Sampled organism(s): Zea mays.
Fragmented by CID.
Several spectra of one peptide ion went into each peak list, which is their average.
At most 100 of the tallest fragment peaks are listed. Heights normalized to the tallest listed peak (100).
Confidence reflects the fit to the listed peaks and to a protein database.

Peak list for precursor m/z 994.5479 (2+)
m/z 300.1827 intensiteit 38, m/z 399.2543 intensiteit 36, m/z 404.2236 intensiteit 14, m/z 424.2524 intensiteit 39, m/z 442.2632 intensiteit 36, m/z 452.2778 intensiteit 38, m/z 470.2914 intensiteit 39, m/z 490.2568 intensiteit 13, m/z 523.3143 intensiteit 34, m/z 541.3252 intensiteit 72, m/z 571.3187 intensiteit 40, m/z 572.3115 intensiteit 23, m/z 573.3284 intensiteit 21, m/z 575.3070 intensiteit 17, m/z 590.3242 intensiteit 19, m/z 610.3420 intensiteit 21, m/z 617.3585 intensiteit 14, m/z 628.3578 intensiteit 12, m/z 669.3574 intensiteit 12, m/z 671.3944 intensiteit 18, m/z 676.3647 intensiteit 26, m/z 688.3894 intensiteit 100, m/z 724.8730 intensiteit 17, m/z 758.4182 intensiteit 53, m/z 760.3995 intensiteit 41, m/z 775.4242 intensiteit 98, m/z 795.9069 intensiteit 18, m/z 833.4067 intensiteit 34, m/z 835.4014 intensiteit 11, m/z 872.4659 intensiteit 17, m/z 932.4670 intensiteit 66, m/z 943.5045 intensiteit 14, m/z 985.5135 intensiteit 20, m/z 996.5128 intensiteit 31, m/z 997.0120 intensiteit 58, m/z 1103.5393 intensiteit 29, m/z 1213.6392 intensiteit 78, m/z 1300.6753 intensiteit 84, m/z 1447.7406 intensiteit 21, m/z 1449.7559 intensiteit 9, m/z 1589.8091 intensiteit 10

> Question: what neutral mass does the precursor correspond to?
Applying (m/z − 1.00728) × 2 yields 1987.081 Da.

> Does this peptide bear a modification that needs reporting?
The answer is no.

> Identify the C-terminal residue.
K, lysine.

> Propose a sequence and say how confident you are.
VSLVAAFSPAIVEMGLQAGK (secure, 99%)

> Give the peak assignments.
688.3894 b7
775.4242 b8
1300.6753 y13
1213.6392 y12
541.3252 b6
932.4670 y9
470.2914 b5
452.2778 b5-H2O
300.1827 b3
399.2543 b4
523.3143 b6-H2O
833.4067 y8
1447.7406 y14
573.3284 y6
985.5135 prec-H2O(2+)
872.4659 b9
943.5045 b10
1589.8091 y16

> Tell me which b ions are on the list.
b3, b4, b5, b6, b7, b8, b9 and b10.